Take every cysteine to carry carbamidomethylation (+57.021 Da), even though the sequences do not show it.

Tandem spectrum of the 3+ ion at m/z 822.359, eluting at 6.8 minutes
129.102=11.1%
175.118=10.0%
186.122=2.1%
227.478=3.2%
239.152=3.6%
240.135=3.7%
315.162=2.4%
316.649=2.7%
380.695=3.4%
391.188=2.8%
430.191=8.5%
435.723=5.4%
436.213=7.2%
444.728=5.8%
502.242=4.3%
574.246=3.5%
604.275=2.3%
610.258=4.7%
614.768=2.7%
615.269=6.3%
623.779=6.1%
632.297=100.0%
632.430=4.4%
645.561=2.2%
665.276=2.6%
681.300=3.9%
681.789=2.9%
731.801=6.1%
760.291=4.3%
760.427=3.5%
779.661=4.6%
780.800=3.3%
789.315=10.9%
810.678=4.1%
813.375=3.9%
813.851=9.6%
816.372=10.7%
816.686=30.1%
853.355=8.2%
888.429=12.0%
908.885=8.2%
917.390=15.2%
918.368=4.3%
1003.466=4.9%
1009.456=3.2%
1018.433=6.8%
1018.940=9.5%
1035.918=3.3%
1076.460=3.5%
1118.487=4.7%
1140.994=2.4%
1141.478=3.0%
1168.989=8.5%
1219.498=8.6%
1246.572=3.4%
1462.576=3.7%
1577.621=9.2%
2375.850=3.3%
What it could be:
1. KGEDGSGEKSEDQDDQKPGSSER: high, 99%
Neutral mass: 2464.055 Da | Order taken from the database: G5-S6, G7-E11, P18-S20, S21-E22
Assignments: 175.118 -> y1+, 186.122 -> b2+, 315.162 -> b3+, 316.649 -> y6++, 380.695 -> y7++, 391.188 -> y3+, 430.191 -> b4+, 435.723 -> y8-H2O++, 436.213 -> y8-NH3++, 444.728 -> y8++, 502.242 -> y9++, 574.246 -> b6+, 610.258 -> b12++, 615.269 -> y6-NH3+, 623.779 -> y11++, 632.297 -> y6+, 665.276 -> b13-H2O++, 681.300 -> y12++, 731.801 -> b14++, 779.661 -> y22+++, 780.800 -> b15-NH3++, 789.315 -> b15++, 816.372 -> p-H2O+++, 816.686 -> p-NH3+++, 853.355 -> b16++, 908.885 -> b17-NH3++, 917.390 -> b17++, 1003.466 -> y9+, 1009.456 -> y19-H2O++, 1018.433 -> y19++, 1018.940 -> y19++ iso1, 1118.487 -> y10+, 1168.989 -> y22++, 1219.498 -> b12+, 1246.572 -> y11+, 1462.576 -> b14+, 1577.621 -> b15+

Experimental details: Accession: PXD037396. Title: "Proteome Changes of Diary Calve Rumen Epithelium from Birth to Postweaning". Species sampled: Bos taurus. Recorded for this sample: strain: Holstein; material: rumen epithelium. Digestion was done with trypsin. Fragmentation: HCD; instrument: Q Exactive HF.